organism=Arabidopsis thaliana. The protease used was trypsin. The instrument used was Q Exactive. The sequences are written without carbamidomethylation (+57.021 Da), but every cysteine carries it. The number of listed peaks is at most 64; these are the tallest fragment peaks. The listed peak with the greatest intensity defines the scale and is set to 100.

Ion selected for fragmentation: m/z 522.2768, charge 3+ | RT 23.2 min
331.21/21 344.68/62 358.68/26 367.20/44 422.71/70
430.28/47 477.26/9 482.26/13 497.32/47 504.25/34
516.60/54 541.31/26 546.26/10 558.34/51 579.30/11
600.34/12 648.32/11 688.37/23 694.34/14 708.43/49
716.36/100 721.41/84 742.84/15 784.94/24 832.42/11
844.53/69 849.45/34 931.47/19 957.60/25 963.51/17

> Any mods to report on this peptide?
No, none.

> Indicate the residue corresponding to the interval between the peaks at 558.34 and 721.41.
Delta = 163.07; match: tyrosine (Y) (residue mass 163.06).

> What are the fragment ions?
716.36 is b6 | 721.41 is y6 | 422.71 is b7(2+) | 516.60 is precursor-17(3+) | 558.34 is y5 | 430.28 is y4 | 849.45 is y7 | 504.25 is b8(2+) | 358.68 is b6(2+) | 541.31 is y5-17 | 688.37 is a6 | 331.21 is y3 | 832.42 is y7-17 | 579.30 is b5

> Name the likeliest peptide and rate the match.
GAFRFHQYQVVGR
Match confidence: 99%

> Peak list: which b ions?
b5, b6, b7 and b8.